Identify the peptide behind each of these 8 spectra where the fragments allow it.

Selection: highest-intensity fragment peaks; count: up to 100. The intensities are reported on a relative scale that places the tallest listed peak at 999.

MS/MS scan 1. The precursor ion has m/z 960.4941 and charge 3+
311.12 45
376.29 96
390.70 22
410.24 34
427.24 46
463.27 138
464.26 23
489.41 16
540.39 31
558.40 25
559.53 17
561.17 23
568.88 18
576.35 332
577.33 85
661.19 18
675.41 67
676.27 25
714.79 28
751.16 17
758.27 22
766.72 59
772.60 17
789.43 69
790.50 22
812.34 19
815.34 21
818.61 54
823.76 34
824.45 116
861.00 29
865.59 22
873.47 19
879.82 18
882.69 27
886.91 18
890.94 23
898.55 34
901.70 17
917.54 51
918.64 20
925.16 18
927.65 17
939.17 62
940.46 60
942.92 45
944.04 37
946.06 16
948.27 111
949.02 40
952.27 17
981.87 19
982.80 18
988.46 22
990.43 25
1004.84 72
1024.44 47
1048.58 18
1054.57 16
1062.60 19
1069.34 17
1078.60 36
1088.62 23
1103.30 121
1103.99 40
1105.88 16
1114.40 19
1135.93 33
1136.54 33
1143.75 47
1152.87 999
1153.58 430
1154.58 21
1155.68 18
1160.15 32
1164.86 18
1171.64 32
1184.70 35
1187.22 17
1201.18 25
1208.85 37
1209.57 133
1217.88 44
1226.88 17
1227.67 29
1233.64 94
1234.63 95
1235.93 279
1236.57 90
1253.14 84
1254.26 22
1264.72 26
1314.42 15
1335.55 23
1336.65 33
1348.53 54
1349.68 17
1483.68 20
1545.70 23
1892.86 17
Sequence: FYVPPTQEDGVDPVEAFAQNVLSK[+229.1629]
Est. probability: 0.99
Other possibilities: none close
Theoretical neutral mass: 2878.4592 Da; Matched intensity: 51%; Order not fixed by the main ion series: F1-Y2, P4-V11, P13-F17
Peaks accounted for: 1152.87 (b21^2+); 576.35 (y3); 1235.93 (y21^2+); 463.27 (y2); 1209.57 (b22^2+); 1103.30 (b20^2+); 824.45 (y13^2+); 376.29 (y1); 1233.64 (b11); 577.33 (y3 iso1); 789.43 (y5); 675.41 (y4); 1348.53 (b12); 917.54 (y6); 311.12 (b2); 410.24 (b3); 676.27 (y4 iso1); 558.40 (y3-H2O); 464.26 (y2 iso1); 988.46 (y7); 790.50 (y5 iso1); 918.64 (y6 iso1); 1349.68 (b12 iso1)

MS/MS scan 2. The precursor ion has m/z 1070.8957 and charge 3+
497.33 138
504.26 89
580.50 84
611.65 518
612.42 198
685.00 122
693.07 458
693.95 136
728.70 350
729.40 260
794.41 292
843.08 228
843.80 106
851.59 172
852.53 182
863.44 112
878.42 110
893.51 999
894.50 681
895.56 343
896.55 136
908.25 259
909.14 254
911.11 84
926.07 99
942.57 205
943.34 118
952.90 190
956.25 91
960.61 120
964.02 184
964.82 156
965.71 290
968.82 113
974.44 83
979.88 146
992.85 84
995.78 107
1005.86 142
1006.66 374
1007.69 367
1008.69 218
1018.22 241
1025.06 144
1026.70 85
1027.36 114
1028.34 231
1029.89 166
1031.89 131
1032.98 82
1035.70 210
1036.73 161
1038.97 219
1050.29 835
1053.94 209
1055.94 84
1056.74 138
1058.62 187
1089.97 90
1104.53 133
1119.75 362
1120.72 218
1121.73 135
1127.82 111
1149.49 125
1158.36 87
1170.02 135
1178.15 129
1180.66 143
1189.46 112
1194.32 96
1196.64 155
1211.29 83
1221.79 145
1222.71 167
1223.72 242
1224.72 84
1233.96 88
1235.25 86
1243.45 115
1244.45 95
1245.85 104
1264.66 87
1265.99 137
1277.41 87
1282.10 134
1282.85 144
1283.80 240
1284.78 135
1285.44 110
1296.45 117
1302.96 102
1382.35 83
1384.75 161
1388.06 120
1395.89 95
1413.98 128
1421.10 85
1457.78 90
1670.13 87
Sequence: [+229.1629]-GPLM[+15.9949]VNSNYYAMDLLYILPTHIQAAR via the M+1 peak
Est. probability: 0.99
Other possibilities: none close
Theoretical neutral mass: 3208.6616 Da; Matched intensity: 31%; Order not fixed by the main ion series: G1-P2, V5-N8, M12-D13, P19-R26
Peaks accounted for: 893.51 (y8); 894.50 (y8 iso1); 611.65 (b9^2+); 693.07 (b10^2+); 1006.66 (y9); 1119.75 (y10); 728.70 (b11^2+); 908.25 (b14^2+); 1283.80 (y22^2+); 1120.72 (y10 iso1); 1058.62 (b8); 851.59 (b13^2+); 1384.75 (b10); 1221.79 (b9); 1282.85 (y11); 497.33 (b3); 1413.98 (y24^2+); 1395.89 (y12)

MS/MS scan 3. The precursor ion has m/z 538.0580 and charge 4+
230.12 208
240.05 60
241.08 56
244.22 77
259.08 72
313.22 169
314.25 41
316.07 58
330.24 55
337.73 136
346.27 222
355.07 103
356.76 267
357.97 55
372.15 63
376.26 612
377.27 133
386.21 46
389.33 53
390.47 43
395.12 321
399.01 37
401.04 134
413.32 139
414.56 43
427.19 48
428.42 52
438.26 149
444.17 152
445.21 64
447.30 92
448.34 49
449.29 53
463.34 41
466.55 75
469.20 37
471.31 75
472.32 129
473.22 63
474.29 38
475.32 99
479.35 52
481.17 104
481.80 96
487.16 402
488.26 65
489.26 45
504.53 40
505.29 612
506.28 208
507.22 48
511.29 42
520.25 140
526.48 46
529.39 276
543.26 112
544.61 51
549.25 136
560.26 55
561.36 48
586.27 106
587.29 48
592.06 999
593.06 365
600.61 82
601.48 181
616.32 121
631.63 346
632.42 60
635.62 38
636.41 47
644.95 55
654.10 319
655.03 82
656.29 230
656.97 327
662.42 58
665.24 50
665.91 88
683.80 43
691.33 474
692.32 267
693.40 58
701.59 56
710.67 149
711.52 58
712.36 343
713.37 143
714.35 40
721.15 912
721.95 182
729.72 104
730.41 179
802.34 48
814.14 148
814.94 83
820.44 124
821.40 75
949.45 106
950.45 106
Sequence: EQDK[+229.1629]LK[+229.1629]EEWEK[+229.1629]
Est. probability: 0.99
Other possibilities: none close
Theoretical neutral mass: 2148.2035 Da; Matched intensity: 53%; Order not fixed by the main ion series: E1-Q2, D3-K4
Peaks accounted for: 592.06 (b10^3+ or b6-H2O^2+); 721.15 (b8-H2O^2+); 376.26 (y1); 505.29 (y2); 691.33 (y3); 487.16 (b8^3+); 631.63 (y9^3+); 712.36 (b4-H2O); 654.10 (y6^2+); 692.32 (y3 iso1); 346.27 (y3^2+); 230.12 (a2); 506.28 (y2 iso1); 730.41 (b4); 444.17 (b7^3+); 710.67 (y7^2+); 814.14 (b9-H2O^2+); 713.37 (b4-H2O iso1); 413.32 (b5-H2O^2+); 377.27 (y1 iso1); 820.44 (y4); 949.45 (y5); 355.07 (b3-H2O); 475.32 (y5^2+); 821.40 (y4 iso1); 240.05 (b2-H2O)

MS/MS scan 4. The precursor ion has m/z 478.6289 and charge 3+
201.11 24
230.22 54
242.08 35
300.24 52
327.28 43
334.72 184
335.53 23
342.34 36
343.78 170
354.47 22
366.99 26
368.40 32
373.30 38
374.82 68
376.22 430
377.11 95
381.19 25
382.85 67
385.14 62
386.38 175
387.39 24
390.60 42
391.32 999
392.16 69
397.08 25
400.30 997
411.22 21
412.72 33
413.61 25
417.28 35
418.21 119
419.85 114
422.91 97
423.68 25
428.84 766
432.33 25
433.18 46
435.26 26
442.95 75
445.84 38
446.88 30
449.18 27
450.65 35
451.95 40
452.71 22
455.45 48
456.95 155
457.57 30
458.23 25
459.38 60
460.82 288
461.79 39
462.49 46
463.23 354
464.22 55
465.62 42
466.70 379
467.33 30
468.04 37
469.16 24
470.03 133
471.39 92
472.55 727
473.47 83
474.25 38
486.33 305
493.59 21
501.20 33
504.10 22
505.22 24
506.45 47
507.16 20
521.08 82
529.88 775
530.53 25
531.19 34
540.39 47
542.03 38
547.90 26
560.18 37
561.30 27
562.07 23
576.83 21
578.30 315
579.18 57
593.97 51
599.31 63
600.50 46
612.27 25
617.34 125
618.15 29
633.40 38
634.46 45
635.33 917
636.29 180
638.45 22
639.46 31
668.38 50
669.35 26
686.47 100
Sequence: K[+229.1629]IQSLGDSK[+229.1629]
Est. probability: 0.60
Other possibilities: [+229.1629]-KIQSLGDSK[+229.1629] - 0.35
Peaks accounted for (top candidate): 391.32 (b5-H2O^2+); 400.30 (b5^2+); 635.33 (y4); 529.88 (b8^2+); 428.84 (b6^2+); 472.55 (p-H2O^3+); 376.22 (y1); 463.23 (y2); 578.30 (y3); 486.33 (b7^2+); 334.72 (b4-H2O^2+); 636.29 (y4 iso1); 343.78 (b4^2+); 617.34 (y4-H2O); 418.21 (y6^2+); 419.85 (b6-H2O^2+); 686.47 (b4); 377.11 (y1 iso1); 471.39 (b2); 579.18 (y3 iso1); 464.22 (y2 iso1); 618.15 (y4-H2O iso1)

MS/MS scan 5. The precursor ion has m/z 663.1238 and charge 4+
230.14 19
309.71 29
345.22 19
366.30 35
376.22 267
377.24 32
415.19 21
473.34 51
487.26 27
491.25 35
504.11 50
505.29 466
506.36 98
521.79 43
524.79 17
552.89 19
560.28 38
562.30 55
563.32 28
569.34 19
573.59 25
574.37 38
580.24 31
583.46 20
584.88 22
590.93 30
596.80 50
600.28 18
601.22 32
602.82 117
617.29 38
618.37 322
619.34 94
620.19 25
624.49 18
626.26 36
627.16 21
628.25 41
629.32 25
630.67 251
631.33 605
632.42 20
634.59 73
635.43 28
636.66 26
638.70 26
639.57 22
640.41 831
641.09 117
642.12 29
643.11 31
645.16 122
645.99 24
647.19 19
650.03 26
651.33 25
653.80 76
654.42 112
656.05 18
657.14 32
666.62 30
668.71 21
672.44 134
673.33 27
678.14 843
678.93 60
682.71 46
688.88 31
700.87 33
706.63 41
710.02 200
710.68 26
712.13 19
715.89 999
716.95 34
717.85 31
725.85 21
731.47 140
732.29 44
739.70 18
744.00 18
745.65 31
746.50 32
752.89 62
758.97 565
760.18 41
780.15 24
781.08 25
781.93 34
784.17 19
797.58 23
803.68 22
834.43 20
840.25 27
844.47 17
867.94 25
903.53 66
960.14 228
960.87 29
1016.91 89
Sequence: K[+229.1629]VENEDM[+15.9949]NK[+229.1629]DQILLEK[+229.1629]
Est. probability: 0.50
Other possibilities: [+229.1629]-KVENEDM[+15.9949]NK[+229.1629]DQILLEK[+229.1629] - 0.50
Peaks accounted for (top candidate): 715.89 (b14^3+); 678.14 (b13^3+); 640.41 (b12^3+); 758.97 (b15^3+); 505.29 (y2); 618.37 (y3); 376.22 (y1); 960.14 (b12^2+); 731.47 (y4); 602.82 (b11^3+); 506.36 (y2 iso1); 619.34 (y3 iso1); 1016.91 (b13^2+); 732.29 (y4 iso1); 377.24 (y1 iso1)

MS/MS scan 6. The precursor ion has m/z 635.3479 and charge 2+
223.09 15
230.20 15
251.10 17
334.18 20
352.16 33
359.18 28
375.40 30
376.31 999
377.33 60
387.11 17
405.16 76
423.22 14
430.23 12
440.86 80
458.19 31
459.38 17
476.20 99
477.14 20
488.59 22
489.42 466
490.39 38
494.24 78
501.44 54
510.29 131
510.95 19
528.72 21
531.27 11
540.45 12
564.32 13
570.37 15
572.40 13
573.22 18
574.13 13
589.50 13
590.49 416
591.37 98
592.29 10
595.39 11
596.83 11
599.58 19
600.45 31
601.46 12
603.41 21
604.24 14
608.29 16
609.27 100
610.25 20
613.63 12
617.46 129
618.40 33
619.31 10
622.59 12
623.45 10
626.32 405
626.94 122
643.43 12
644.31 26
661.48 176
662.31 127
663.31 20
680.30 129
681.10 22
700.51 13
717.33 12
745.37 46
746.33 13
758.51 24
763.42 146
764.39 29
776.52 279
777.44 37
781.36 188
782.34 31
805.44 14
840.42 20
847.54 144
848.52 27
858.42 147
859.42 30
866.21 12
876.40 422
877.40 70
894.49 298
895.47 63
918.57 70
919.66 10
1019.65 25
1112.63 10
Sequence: SYTAADATLK[+229.1629]
Est. probability: 0.99
Other possibilities: none close
Theoretical neutral mass: 1268.6815 Da; Matched intensity: 78%; Order not fixed by the main ion series: S1-Y2
Peaks accounted for: 376.31 (y1); 489.42 (y2); 876.40 (b9-H2O); 590.49 (y3); 626.32 (p-H2O^2+); 894.49 (b9); 776.52 (y5); 781.36 (b8); 661.48 (y4); 763.42 (b8-H2O); 847.54 (y6); 510.29 (y8^2+); 680.30 (b7); 609.27 (b6); 476.20 (b5-H2O); 591.37 (y3 iso1); 494.24 (b5); 405.16 (b4-H2O); 877.40 (b9-H2O iso1); 918.57 (y7); 895.47 (b9 iso1); 377.33 (y1 iso1); 490.39 (y2 iso1); 777.44 (y5 iso1); 352.16 (b3); 782.34 (b8 iso1); 764.39 (b8-H2O iso1); 848.52 (y6 iso1); 1019.65 (y8); 758.51 (y5-H2O); 334.18 (b3-H2O); 477.14 (b5-H2O iso1); 610.25 (b6 iso1); 919.66 (y7 iso1)

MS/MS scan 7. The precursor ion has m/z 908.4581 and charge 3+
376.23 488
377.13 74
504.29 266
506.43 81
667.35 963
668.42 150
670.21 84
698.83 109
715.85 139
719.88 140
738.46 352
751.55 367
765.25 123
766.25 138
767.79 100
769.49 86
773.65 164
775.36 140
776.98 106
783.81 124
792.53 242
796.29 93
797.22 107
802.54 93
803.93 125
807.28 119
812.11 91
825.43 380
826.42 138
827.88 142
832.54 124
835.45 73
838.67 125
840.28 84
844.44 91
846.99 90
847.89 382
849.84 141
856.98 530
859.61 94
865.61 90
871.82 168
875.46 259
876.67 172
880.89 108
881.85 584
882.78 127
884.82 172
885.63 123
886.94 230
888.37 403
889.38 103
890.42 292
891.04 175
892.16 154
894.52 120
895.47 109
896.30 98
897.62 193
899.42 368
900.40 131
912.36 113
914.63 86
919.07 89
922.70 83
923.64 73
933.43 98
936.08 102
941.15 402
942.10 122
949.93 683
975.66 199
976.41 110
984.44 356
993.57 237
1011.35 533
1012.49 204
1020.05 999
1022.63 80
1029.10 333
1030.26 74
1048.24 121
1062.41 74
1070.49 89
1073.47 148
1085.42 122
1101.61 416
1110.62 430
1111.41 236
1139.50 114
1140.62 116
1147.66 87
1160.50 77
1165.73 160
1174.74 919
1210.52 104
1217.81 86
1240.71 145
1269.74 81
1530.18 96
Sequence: M[+15.9949]DK[+229.1629]NASTFEDVTQVSSAYQK[+229.1629]
Est. probability: 0.99
Other possibilities: none close
Theoretical neutral mass: 2722.3526 Da; Matched intensity: 48%; Order not fixed by the main ion series: M1-F8, E9-V11
Peaks accounted for: 1020.05 (b17-H2O^2+); 667.35 (y3); 1174.74 (b19^2+); 949.93 (b15^2+); 1011.35 (y7); 856.98 (b13^2+); 376.23 (y1); 1110.62 (b18^2+); 1101.61 (b18-H2O^2+); 941.15 (b15-H2O^2+); 847.89 (b13-H2O^2+); 825.43 (y5); 984.44 (b16-H2O^2+); 738.46 (y4); 1029.10 (b17^2+); 504.29 (y2); 792.53 (y12^2+); 1012.49 (y7 iso1); 668.42 (y3 iso1); 1240.71 (y9); 826.42 (y5 iso1); 1139.50 (y8); 912.36 (y6); 976.41 (b7-NH3); 506.43 (y7^2+); 377.13 (y1 iso1)

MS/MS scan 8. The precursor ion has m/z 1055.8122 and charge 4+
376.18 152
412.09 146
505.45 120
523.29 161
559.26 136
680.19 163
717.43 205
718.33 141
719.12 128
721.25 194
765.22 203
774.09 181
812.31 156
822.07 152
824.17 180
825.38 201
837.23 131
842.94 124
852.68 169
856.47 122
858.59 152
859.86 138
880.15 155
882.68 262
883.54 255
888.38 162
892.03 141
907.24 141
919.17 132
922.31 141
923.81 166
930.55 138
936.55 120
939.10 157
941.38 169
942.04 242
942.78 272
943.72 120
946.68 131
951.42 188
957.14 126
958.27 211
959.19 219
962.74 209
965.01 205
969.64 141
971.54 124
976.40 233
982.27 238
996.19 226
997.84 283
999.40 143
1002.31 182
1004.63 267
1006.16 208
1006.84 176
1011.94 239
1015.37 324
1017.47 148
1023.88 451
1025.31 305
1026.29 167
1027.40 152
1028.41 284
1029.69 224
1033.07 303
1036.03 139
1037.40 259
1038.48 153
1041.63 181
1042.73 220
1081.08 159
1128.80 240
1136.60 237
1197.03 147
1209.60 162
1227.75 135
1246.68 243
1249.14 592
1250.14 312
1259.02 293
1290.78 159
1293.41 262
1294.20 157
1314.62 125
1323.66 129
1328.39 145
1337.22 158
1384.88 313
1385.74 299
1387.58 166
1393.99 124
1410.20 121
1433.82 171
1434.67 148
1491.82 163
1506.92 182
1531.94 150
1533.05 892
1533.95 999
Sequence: [+229.1629]-EQPGNTISAGQEDFPSVLLETAASLPSLSPLSAASFK[+229.1629] via the M+2 peak
Est. probability: 0.80
Other possibilities: none close
Peaks accounted for: 1533.05 (b28-H2O^2+); 1293.41 (b23^2+); 1136.60 (y9); 1433.82 (y12); 1209.60 (y22^2+); 523.29 (y2); 376.18 (y1); 1434.67 (y12 iso1); 969.64 (b7); 856.47 (b6)

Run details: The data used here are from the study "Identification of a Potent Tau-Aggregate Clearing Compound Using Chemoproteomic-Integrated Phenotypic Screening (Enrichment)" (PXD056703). This sample is of Homo sapiens origin. The sample: strain: SH-SY5Y; material: cell lysate; extract: streptavidin enrichment of probe-labelled proteins. The digesting enzyme was trypsin. Instrument used: Orbitrap Fusion Lumos. Fragmentation used: CID. The fragment scans are low resolution (about ±0.5 m/z).